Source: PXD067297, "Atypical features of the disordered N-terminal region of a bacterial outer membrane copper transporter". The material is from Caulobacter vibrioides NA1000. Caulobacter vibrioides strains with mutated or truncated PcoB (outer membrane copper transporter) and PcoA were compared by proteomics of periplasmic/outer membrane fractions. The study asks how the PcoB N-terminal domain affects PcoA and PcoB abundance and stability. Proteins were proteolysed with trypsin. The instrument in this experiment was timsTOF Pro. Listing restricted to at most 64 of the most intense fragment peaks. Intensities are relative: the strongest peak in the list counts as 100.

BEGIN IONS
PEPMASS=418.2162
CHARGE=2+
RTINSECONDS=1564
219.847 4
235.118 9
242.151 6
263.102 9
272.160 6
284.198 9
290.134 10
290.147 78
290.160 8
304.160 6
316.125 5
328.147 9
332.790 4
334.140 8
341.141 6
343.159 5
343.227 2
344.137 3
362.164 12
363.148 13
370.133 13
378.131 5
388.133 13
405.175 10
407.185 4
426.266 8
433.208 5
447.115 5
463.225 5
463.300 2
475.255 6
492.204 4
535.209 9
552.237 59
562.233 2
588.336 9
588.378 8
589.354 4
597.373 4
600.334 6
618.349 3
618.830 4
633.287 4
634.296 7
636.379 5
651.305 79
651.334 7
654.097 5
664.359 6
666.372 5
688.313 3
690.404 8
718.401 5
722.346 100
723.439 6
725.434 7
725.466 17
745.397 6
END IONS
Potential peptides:
1) IAVFDDR - 85%
2) LAVFDDR - 10%
The I/L forms fit the peaks equally well.
Modified residues: none
Elemental formula: C37H58N10O12
Cleavages seen: 5 of 6
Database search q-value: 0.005
Precursor neutral mass: 834.418 Da
Identified fragments, assuming the first: 263.10 internal FD, 284.20 b3, 290.15 y2, 378.13 internal FDD, 405.18 y3, 433.21 internal AVFD, 535.21 y4-NH3, 552.24 y4, 633.29 y5-H2O, 634.30 y5-NH3, 651.31 y5, 722.35 y6